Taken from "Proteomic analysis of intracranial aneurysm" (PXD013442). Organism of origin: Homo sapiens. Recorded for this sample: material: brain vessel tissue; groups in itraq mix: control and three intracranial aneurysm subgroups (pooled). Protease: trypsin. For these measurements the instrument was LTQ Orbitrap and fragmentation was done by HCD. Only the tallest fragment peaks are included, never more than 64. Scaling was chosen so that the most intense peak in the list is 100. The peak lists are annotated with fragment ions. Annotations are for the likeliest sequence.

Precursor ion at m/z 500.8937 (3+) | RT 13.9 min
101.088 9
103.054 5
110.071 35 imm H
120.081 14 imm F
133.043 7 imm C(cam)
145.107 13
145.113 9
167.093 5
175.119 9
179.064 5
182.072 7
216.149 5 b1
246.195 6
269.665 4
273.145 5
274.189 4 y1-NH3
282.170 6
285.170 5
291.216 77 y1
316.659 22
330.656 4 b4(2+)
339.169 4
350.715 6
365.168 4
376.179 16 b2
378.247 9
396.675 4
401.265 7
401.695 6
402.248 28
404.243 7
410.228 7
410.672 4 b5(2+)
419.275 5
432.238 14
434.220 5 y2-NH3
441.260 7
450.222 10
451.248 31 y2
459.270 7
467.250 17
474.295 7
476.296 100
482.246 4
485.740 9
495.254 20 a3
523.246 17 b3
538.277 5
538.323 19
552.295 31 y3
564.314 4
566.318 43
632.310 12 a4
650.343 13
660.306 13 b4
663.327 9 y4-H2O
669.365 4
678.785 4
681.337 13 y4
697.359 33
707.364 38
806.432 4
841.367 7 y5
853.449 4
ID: (itraq4)-AC(cam)FHC(cam)ETC(cam)K(itraq4) [99%]
Intensity explained: 37%
Backbone bonds with an ion: 8 of 8
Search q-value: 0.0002
From protein: LIM and SH3 domain protein 1 (LASP1, Q14847)
Position in protein: 28-36
Protein's organism: Homo sapiens
Stretches of unproven order: none